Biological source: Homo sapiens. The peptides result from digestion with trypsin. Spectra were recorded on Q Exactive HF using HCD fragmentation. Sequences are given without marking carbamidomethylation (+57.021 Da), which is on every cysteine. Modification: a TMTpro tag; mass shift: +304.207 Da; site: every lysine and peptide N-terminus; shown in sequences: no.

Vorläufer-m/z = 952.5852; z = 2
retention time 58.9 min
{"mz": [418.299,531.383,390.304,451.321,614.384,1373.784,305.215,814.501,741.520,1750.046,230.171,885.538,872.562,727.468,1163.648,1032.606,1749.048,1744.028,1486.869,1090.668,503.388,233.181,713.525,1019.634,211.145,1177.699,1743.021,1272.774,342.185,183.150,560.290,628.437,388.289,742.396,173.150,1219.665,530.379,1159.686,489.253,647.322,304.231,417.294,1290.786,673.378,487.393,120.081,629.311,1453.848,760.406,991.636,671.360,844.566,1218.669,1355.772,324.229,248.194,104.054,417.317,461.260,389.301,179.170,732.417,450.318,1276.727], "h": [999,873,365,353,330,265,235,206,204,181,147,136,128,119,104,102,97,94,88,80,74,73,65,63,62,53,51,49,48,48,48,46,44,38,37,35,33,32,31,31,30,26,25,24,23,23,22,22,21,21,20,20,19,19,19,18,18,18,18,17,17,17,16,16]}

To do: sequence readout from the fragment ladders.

Precursor: m/z 952.5852; charge: 2+; neutral mass: 1903.156 Da.

y series, reading in from the C-terminus, initial value water plus a proton (19.018):
y1 451.321: +432.303 = K(+304.21)
y2 614.384: +163.063 = Y
y3 727.468: +113.084 = L/I
y4 814.501: +87.033 = S
y5 885.538: +71.037 = A
y6 1032.606: +147.068 = F
y7 1163.648: +131.042 = M
y8 1276.727: +113.079 = L/I
y9 1373.784: +97.057 = P
y10 1486.869: +113.085 = L/I
How far from the last y ion to MH+? 417.29 = L/I with the terminal +304.21

b series | from N-terminus | start H+ (1.007):
b1 418.299: +417.292 = L/I with the terminal +304.21
b2 531.383: +113.084 = L/I
b3 628.437: +97.054 = P
b4 741.520: +113.083 = L/I
b5 872.562: +131.042 = M
b6 1019.634: +147.072 = F
b7 1090.668: +71.034 = A
b8 1177.699: +87.031 = S
b9 1290.786: +113.087 = L/I
b10 1453.848: +163.062 = Y
End of the b ladder to MH+ - H2O: 432.30 = K(+304.21)

Peptide: ILPIMFASLYK | calculated mass: 1903.150 Da. Note that the steps do not separate L from I.

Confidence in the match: 99%
What each peak is: imm. M = 104.054, imm. F = 120.081, int(LP-CO) = 183.150, int(LP) = 211.145, tag ion = 305.215, int(LPI) = 324.229, int(PIM) = 342.185, a1 = 390.304, b1 = 418.299, y1 = 451.321, int(PIMF) = 489.253, a2 = 503.388, b2 = 531.383, int(PIMFA) = 560.290, y2 = 614.384, b3 = 628.437, int(PIMFAS) = 647.322, a4 = 713.525, y3 = 727.468, b4 = 741.520, y4 = 814.501, a5 = 844.566, b5 = 872.562, y5 = 885.538, a6 = 991.636, b6 = 1019.634, y6 = 1032.606, b7 = 1090.668, b8-H2O = 1159.686, y7 = 1163.648, b8 = 1177.699, b9-H2O = 1272.774, y8 = 1276.727, b9 = 1290.786, y9-H2O = 1355.772, y9 = 1373.784, b10 = 1453.848, y10 = 1486.869